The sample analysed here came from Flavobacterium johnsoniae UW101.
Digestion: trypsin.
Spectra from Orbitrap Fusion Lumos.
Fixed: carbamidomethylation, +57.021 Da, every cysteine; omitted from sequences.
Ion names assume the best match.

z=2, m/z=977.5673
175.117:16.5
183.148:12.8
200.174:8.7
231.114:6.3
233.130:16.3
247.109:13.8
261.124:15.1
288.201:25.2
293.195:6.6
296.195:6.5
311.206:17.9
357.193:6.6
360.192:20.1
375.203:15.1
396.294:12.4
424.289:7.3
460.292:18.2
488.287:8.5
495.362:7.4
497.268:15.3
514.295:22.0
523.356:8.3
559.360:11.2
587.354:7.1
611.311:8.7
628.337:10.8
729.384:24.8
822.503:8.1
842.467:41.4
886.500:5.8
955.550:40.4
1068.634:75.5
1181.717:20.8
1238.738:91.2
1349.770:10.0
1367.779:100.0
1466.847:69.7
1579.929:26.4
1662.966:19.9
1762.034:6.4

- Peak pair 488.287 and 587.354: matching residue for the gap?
  Delta = 99.067; match: valine (V) (residue mass 99.068).

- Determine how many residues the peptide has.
  Peptide length = 17 residues.

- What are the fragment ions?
  175.117 y1, 288.201 y2, 514.295 y4, 628.337 y5, 729.384 y6, 842.467 y7, 955.550 y8, 1068.634 y9, 1181.717 y10, 1238.738 y11, 1367.779 y12, 1466.847 y13, 1579.929 y14, 375.203 b3, 488.287 b4, 587.354 b5, 886.500 b8, 497.268 y4-NH3, 611.311 y5-NH3, 1349.770 y12-H2O, 1662.966 y15-CH4SO, 1762.034 y16-CH4SO, 311.206 b3-CH4SO, 357.193 b3-H2O, 424.289 b4-CH4SO, 523.356 b5-CH4SO, 822.503 b8-CH4SO, 200.174 a2, 460.292 a4, 559.360 a5, 233.130 internal-M(+15.99)I-CO, 247.109 internal-VM(+15.99), 261.124 internal-M(+15.99)I, 360.192 internal-VM(+15.99)I

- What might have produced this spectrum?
  KVM(+15.99)IVEGILILTNPELR
Reliability: near certain
Other contenders: none

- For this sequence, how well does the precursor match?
  Theoretical m/z = 977.5739, thus error = -6.8 ppm.

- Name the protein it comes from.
  Uridine kinase (Fjoh_0011, A5FP18), residues 102 to 118.